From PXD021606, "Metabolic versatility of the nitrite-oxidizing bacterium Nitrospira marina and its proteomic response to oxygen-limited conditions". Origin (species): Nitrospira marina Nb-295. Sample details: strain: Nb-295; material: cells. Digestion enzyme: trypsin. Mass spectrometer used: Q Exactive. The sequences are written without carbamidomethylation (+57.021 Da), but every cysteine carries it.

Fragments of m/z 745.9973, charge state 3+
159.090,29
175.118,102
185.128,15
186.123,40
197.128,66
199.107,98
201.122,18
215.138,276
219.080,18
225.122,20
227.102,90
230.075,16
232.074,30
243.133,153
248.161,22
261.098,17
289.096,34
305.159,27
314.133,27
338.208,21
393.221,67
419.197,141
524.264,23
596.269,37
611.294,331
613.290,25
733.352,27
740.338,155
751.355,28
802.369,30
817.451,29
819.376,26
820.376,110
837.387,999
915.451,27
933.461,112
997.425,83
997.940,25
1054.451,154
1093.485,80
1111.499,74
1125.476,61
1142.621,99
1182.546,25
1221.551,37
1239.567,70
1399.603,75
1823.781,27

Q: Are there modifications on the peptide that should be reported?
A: Yes, the peptide has deamidation on Q5.

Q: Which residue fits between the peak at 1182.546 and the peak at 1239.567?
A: The observed gap, 57.021, agrees with the residue mass of glycine (G), 57.021.

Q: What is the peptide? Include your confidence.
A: ELIEQ(+0.98)HSLCAGCPESMAFR
ID confidence: high
Close rivals: none

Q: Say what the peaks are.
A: 175.12 is y1, 393.22 is y3, 524.26 is y4, 611.29 is y5, 740.34 is y6, 837.39 is y7, 419.20 is y7++, 997.43 is y8, 1054.45 is y9, 1125.48 is y10, 243.13 is b2, 751.36 is b6, 1111.50 is b9, 1182.55 is b10, 1239.57 is b11, 1399.60 is b12, 305.16 is y2-NH3, 819.38 is y7-H2O, 225.12 is b2-H2O, 338.21 is b3-H2O, 733.35 is b6-H2O, 820.38 is b7-H2O, 933.46 is b8-H2O, 1093.49 is b9-H2O, 1221.55 is b11-H2O, 215.14 is a2, 199.11 is PE-CO internal, 201.12 is SL internal, 219.08 is SM internal, 227.10 is PE internal, 232.07 is CA internal, 289.10 is CAG internal, 314.13 is PES internal

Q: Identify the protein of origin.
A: Pyruvate:ferredoxin oxidoreductase, beta subunit (porB, A0A0K2G8G1, Nitrospira moscoviensis), residues 44 to 62 (shared; other genes: 2).